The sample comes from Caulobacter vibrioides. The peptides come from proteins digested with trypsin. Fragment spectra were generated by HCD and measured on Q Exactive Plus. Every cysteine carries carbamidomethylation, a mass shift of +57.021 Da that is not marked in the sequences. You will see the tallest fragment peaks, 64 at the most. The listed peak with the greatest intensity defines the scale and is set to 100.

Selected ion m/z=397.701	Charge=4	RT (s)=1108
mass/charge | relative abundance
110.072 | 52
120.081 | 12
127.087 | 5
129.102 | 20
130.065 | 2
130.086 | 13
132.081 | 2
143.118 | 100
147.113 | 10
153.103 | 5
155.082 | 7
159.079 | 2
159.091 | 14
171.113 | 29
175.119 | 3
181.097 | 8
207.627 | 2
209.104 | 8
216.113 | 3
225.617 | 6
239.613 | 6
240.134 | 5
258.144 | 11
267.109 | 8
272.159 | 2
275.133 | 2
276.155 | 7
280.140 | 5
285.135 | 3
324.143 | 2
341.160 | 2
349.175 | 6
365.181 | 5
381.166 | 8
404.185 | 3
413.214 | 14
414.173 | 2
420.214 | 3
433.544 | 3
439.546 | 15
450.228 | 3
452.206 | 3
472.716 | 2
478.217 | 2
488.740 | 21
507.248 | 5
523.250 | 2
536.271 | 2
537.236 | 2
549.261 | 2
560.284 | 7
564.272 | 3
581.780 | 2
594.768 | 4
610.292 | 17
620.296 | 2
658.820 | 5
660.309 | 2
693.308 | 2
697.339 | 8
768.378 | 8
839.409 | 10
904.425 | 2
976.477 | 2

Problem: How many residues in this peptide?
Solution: Length: 14 residues.

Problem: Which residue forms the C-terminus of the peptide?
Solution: The residue is lysine (K).

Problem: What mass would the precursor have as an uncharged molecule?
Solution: The value is 1586.775 Da, the product of (m/z − 1.00728) and 4.

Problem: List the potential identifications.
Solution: GLTPGWHAAHFHEK
How sure: 0.99

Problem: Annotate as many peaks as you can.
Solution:
143.118 → a2
110.072 → H immonium
171.113 → b2
488.740 → y8^2+
129.102 → y1-H2O
610.292 → y10^2+
439.546 → y11^3+
413.214 → y3
159.091 → W immonium
130.086 → y1-NH3
120.081 → F immonium
258.144 → y2-H2O
147.113 → y1
839.409 → y7
267.109 → int HE
768.378 → y6
381.166 → int GWH
697.339 → y5
209.104 → int HA
155.082 → int PG
276.155 → y2
560.284 → y4
349.175 → y5^2+
153.103 → b2-H2O
127.087 → int PG-CO
658.820 → y11^2+
280.140 → int HAA
285.135 → int HF
420.214 → y7^2+
452.206 → int GWHA
341.160 → int PGW
478.217 → int PGWH
620.296 → int PGWHAA
581.780 → y9^2+
976.477 → y8
272.159 → b3
324.143 → int WH
549.261 → int PGWHA

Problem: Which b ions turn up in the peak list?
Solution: b2 and b3.